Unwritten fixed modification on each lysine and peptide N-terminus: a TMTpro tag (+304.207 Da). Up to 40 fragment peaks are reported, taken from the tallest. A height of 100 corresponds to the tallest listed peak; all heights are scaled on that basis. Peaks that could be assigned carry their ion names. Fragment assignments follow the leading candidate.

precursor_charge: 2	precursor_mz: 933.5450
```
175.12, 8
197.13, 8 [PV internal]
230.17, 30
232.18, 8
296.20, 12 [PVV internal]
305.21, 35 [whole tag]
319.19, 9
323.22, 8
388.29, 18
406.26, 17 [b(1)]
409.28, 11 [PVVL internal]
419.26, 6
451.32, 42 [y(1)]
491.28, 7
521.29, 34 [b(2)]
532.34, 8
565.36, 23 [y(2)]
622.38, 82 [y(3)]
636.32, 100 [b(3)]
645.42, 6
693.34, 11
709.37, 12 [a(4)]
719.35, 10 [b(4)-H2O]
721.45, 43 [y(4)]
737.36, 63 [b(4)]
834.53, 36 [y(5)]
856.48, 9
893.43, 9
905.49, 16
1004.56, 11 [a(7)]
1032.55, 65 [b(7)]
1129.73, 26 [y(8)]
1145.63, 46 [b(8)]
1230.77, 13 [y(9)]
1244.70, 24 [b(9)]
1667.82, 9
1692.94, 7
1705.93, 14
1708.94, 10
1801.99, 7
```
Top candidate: TDDTPVVLVGNK (99%)
Modifications: only the fixed ones | Calculated mass: 1865.0755 Da | Mass error: -0.0 ppm | Share of listed intensity explained: 78% | Bonds covered: 9 of 11 | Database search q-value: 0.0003 | Protein: GTP-binding protein Rit1 (Rit1, P70426) | Protein positions: 124-135 | Precursor neutral mass: 1865.075 Da

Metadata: Source organism: Mus musculus. Recorded for this sample: strain: C57BL/6J; genotype: wild type; mixed in run: ages 6, 15, 24 and 30 months. For digestion, trypsin was used. Acquisition instrument: Orbitrap Fusion Lumos.